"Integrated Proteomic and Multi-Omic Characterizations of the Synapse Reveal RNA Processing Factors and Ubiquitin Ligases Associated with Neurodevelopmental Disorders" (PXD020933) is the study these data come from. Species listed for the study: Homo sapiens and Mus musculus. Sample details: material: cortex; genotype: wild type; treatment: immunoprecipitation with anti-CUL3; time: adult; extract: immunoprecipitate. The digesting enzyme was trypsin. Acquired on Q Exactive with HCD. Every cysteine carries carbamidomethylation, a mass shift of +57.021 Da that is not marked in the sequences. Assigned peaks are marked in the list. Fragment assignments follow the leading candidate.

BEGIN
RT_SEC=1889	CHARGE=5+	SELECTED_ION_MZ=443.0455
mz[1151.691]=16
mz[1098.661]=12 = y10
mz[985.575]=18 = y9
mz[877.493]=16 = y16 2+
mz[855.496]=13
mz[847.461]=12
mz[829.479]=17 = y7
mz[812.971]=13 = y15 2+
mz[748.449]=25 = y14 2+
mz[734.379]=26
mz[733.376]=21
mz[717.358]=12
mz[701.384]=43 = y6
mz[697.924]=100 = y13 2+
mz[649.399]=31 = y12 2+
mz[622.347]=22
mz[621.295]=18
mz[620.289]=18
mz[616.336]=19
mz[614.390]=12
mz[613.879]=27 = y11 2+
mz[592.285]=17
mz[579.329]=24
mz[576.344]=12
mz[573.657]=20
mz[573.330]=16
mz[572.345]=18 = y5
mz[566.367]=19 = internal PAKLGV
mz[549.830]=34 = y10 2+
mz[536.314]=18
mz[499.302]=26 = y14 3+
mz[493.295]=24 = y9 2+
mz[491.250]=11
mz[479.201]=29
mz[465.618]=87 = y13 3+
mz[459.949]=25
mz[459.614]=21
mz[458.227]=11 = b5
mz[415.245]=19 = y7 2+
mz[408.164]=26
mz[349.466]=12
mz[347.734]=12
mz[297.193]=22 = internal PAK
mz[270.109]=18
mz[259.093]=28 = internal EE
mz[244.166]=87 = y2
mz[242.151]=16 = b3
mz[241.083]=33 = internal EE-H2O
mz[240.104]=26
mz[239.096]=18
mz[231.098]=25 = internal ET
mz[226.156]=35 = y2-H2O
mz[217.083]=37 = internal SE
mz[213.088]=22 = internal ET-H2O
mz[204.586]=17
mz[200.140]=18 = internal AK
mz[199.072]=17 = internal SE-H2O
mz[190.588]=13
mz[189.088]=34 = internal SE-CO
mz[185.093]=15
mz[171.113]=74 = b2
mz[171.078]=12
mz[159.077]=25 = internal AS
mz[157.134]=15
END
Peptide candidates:
* AVASEEETPAKLGVKEEAKPK (firm)
Intensity explained: 64% | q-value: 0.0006 | Protein match: Neurofilament heavy polypeptide (Nefh, P19246) | Residues: 962-982 | Precursor neutral mass: 2210.191 Da